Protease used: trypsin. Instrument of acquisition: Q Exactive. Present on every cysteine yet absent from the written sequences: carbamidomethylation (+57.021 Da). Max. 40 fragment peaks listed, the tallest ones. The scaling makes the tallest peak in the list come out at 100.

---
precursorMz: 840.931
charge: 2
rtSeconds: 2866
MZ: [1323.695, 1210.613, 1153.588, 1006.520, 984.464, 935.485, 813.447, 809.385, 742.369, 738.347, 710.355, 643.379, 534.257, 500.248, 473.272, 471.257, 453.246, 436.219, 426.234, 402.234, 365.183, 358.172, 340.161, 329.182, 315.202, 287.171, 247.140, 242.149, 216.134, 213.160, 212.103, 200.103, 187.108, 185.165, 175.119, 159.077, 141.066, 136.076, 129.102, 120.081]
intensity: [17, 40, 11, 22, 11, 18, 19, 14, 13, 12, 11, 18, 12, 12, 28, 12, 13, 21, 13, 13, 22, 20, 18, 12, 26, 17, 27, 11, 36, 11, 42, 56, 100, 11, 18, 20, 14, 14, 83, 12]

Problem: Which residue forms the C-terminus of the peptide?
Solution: Alanine, i.e. A.

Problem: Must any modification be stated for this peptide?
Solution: Nope.

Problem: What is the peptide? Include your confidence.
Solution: {"GTAQLGFAYEGIASKPA": 0.99}

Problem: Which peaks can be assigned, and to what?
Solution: 120.08: Imm-F | 136.08: Imm-Y | 141.07: b2-18 | 159.08: b2 | 187.11: y2 | 200.10: int AQ | 212.10: b3-18 | 216.13: int SK | 242.15: int QL | 287.17: int ASK | 315.20: y3 | 329.18: int GIAS | 340.16: b4-18 | 358.17: b4 | 402.23: y4 | 453.25: b5-18 | 471.26: b5 | 473.27: y5 | 643.38: y7 | 935.49: y9 | 1006.52: y10 | 1153.59: y11 | 1210.61: y12 | 1323.70: y13

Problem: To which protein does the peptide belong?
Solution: Methyltransferase type 11 domain-containing protein (FRAAL0865, Q0RSD1), residues 189 to 205.